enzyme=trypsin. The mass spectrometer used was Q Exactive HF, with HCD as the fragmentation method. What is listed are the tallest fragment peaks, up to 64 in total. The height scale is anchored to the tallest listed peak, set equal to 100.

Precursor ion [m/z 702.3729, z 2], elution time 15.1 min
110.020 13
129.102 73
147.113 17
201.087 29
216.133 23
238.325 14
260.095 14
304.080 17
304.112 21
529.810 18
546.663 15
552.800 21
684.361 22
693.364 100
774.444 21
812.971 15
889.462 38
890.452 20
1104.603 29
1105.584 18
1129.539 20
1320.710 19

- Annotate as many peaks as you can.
  693.364 parent-H2O²⁺ | 129.102 y1-H2O | 889.462 y8 | 201.087 b2 | 1104.603 y10 | 216.133 int(SK) | 552.800 y10²⁺ | 774.444 y7 | 1129.539 b11 | 147.113 y1

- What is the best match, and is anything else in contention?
  EAVSKDEAEGIKK (confidence 99%)

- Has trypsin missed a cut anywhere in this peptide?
  Yes, 2: after K5 and K12.

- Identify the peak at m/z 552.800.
  m/z: 552.800 | Ion: y10²⁺ | Description: the last 10 residues (SKDEAEGIKK), charge 2+

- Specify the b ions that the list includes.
  b2 and b11.

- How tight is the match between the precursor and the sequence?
  The m/z should be 702.3725 in theory, so the error is +0.6 ppm.